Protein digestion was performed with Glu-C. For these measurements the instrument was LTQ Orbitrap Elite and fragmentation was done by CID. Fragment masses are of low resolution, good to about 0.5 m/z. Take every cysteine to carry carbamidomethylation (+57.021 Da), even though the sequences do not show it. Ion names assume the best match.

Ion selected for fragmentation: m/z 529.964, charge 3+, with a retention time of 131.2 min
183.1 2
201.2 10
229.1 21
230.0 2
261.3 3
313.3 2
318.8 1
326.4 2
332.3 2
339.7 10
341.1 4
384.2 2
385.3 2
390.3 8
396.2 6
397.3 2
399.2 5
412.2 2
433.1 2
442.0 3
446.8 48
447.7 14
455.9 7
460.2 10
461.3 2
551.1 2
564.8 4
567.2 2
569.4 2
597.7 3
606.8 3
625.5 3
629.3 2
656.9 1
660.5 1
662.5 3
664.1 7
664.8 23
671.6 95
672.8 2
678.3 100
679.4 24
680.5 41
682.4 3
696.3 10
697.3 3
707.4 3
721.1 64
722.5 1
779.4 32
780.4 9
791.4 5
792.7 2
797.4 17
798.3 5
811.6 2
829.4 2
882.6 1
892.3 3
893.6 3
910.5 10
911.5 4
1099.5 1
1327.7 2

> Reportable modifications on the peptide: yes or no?
No, nothing to report.

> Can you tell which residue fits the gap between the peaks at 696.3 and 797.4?
Gap of 101.1 observed, consistent with residue mass 101.0 for threonine (T).

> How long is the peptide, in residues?
14 residues.

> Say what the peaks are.
- 261.3: y2 +LE
- 460.2: y4 +KA
- 678.3: y6 +FA
- 339.7: y6^2
- 791.4: y7 +I
- 396.2: y7^2
- 446.8: y8^2 +T
- 680.5: y12^2
- 229.1: b2 +VE
- 696.3: b6
- 797.4: b7 +T
- 399.2: b7^2
- 910.5: b8 +I
- 455.9: b8^2
- 564.8: b10^2 +FA
- 1327.7: b12 +KA
- 664.8: b12^2
- 721.1: b13^2 +L
- 671.6: y12-H2O^2
- 779.4: b7-H2O
- 390.3: b7-H2O^2
- 201.2: a2
- 461.3: y4 M+1
- 679.4: y6 M+1
- 697.3: b6 M+1
- 780.4: b7-H2O M+1
- 798.3: b7 M+1
- 911.5: b8 M+1

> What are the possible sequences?
VEPIWATIFAKALE, very high

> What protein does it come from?
Large ribosomal subunit protein P1B (rpp102, P17477), residues 38 to 51; number of other genes with the same peptide: 2.

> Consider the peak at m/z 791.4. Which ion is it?
The peak at m/z 791.4 is assigned to y7, which represents the last 7 residues (IFAKALE), charge 1+.